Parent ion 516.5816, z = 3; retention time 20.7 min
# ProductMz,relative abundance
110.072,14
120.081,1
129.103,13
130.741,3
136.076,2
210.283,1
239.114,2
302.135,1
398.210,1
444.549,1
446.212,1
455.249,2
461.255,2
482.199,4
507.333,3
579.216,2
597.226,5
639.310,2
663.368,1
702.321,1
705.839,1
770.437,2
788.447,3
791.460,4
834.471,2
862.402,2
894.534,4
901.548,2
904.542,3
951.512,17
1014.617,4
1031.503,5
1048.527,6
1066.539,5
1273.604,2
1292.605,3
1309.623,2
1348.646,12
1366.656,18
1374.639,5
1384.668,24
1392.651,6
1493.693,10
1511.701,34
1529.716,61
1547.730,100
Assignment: HTQDDRRDVSRY, confident
Theoretical neutral mass: 1546.7237 Da | Precursor error: -0.4 ppm | Bonds covered: 7 of 11 | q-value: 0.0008 | Protein: TATA-binding protein-associated factor 2N (TAF15, Q92804) | Taxon: Homo sapiens | Stretches of unproven order: Q3-D4, D8-R11
Matched peaks:
639.310  y5+
398.210  y6++
951.512  y7+
1066.539  y8+
1309.623  y10+
705.839  y11++
239.114  b2+
482.199  b4+
597.226  b5+
1366.656  b11+
1048.527  y8-H2O+
1292.605  y10-NH3+
1392.651  y11-H2O+
579.216  b5-H2O+
446.212  b7-H2O++
1348.646  b11-H2O+
1547.730  prec+
302.135  int. DVS
110.072  immonium H
136.076  immonium Y

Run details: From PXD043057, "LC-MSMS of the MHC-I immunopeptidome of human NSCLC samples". This sample is of Homo sapiens origin. Recorded for this sample: material: lung tumor tissue; clinical group: non-small cell lung carcinoma; extract: MHC class I immunoprecipitation (W6/32), eluted peptides. Peptides analyzed as is, no protease digest. The measurements were made on orbitrap.